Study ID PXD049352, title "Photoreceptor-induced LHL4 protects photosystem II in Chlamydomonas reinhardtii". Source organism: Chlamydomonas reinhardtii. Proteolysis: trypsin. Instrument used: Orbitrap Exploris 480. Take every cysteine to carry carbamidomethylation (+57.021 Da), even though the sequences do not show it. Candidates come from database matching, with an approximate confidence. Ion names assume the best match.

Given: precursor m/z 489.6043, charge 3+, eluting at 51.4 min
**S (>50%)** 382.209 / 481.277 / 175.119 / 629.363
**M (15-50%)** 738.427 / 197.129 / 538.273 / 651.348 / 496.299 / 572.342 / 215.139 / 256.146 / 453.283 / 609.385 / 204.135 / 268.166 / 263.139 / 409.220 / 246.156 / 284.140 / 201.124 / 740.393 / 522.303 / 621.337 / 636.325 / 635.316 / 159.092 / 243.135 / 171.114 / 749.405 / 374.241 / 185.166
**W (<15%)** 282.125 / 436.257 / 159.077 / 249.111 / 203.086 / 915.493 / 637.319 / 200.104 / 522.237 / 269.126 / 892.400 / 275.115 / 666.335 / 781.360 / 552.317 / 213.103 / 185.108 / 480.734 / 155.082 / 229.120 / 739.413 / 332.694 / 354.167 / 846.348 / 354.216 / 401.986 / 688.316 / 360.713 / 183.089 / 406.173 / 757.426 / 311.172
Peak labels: b2+ 197.129 | y2+ 204.135 | b3+ 268.166 | a4+ 354.216 | y4+ 374.241 | b4+ 382.209 | a5+ 453.283 | b5+ 481.277 | b6+ 552.317 | y6+ 572.342 | b7-H2O+ 621.337 | y7+ 629.363 | y8-H2O+ 739.413 | y8-NH3+ 740.393 | y8+ 757.426 | y10+ 915.493
ID: [Delta:H(2)C(2)]-LGANVASAQGPTGLGK, good, 90%
Intensity explained: 36%
Backbone bonds with an ion: 10 of 15
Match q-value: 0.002
Stretches of unproven order: L1-G2, S7-A8, P11-T12, G13-L14, G15-K16